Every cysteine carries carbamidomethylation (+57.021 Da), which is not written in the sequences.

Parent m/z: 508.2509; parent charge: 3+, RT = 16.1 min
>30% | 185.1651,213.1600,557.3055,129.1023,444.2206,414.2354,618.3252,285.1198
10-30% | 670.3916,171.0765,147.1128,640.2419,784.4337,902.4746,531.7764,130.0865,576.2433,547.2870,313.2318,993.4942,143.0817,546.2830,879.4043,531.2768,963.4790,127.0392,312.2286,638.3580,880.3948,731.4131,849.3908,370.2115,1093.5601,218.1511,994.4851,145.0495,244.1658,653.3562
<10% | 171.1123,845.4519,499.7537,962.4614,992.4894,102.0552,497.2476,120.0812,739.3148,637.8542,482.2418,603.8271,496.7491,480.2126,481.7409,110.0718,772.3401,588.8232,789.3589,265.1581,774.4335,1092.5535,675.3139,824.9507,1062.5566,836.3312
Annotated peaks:
147.1128  y1 +K
218.1511  y2 +A
480.2126  y4 +M(ox)D
640.2419  y5 +C
739.3148  y6 +V
444.2206  b4
557.3055  b5 +L
670.3916  b6 +L
784.4337  b7 +N
129.1023  y1-H2O
130.0865  y1-NH3
576.2433  y5-CH4SO
675.3139  y6-CH4SO
789.3589  y7-CH4SO
836.3312  y7-NH3
653.3562  b6-NH3
Sequence: ARTDLLNVCM(ox)DAK (0.99)
Theoretical neutral mass: 1521.7279 Da; Precursor error: +1.9 ppm; Share of listed intensity explained: 31%; Bond coverage: 8 of 12; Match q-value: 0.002

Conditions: Proteolysis: trypsin. The peptides were measured on Orbitrap Exploris 480.